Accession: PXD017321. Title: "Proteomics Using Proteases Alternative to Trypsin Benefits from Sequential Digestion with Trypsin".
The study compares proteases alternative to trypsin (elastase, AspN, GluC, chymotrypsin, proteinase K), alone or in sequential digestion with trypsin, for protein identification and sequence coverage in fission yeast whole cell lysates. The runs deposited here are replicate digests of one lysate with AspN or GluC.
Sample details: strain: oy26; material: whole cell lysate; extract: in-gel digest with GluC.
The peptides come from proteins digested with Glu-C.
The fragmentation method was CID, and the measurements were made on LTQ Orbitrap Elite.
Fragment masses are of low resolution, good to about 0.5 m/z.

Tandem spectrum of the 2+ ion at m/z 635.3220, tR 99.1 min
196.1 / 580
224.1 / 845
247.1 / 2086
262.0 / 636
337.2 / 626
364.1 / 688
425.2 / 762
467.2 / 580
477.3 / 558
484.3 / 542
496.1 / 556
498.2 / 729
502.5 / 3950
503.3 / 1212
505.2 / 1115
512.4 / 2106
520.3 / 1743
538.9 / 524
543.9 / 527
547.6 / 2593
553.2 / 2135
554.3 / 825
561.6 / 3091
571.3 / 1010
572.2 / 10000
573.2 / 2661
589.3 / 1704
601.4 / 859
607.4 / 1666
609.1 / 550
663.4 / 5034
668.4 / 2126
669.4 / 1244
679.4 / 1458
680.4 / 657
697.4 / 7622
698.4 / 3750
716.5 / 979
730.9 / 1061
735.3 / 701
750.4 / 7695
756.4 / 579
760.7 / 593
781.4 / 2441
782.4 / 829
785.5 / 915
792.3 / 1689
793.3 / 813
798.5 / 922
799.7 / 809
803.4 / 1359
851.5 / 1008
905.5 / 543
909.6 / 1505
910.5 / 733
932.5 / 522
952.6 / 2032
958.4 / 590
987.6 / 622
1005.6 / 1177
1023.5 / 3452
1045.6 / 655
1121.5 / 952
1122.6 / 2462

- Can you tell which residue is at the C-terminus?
  Glutamate, E.

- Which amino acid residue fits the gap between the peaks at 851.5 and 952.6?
  The gap is 101.1, which matches threonine (T), residue mass 101.0.

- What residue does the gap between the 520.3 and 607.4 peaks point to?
  A difference of 87.1 is observed; it matches serine (S), residue mass 87.0.

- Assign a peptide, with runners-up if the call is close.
  AVFTTSPVGYVE
Match confidence: confident, 99%

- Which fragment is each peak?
  247.1 y2, 467.2 y4, 663.4 y6, 750.4 y7, 851.5 y8, 952.6 y9, 520.3 b5, 607.4 b6, 803.4 b8, 1023.5 b10, 1122.6 b11, 589.3 b6-H2O, 785.5 b8-H2O, 1005.6 b10-H2O

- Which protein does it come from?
  Carbamoyl phosphate synthase arginine-specific small chain (arg5, O60060), residues 71 to 82.